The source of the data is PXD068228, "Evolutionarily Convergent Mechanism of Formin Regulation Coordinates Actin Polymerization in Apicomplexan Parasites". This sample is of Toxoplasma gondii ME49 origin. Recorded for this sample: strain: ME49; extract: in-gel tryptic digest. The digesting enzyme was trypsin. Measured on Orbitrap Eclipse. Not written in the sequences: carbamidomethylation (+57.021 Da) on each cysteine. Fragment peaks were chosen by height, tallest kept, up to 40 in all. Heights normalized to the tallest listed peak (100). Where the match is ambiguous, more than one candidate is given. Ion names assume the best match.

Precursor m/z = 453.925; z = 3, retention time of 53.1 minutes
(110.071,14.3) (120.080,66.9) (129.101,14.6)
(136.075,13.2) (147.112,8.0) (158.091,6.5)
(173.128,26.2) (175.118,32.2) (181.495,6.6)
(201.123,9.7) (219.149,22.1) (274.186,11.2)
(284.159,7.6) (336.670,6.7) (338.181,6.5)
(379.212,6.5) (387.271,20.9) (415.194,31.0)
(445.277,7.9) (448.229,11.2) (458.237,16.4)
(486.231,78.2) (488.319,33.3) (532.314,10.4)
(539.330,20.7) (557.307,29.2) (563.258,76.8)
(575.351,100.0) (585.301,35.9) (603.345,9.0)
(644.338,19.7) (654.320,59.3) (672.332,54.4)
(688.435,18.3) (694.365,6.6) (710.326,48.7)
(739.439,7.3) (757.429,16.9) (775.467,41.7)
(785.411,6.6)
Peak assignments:
175.12,y1 +R
274.19,y2 +V
387.27,y3 +L
488.32,y4 +T
575.35,y5 +S
688.44,y6 +L
775.47,y7 +S
415.19,b3 +REE
486.23,b4 +A
585.30,b5 +V
672.33,b6 +S
336.67,b6 2+
785.41,b7 +L
158.09,y1-NH3
654.32,b6-H2O
458.24,a4
557.31,a5
644.34,a6
173.13,internal-SL-CO
201.12,internal-SL
ID: REEAVSLSTLVR
Estimated confidence: firm
Also possible: nothing close
Chemical formula: C57H102N18O20
Organism: Toxoplasma gondii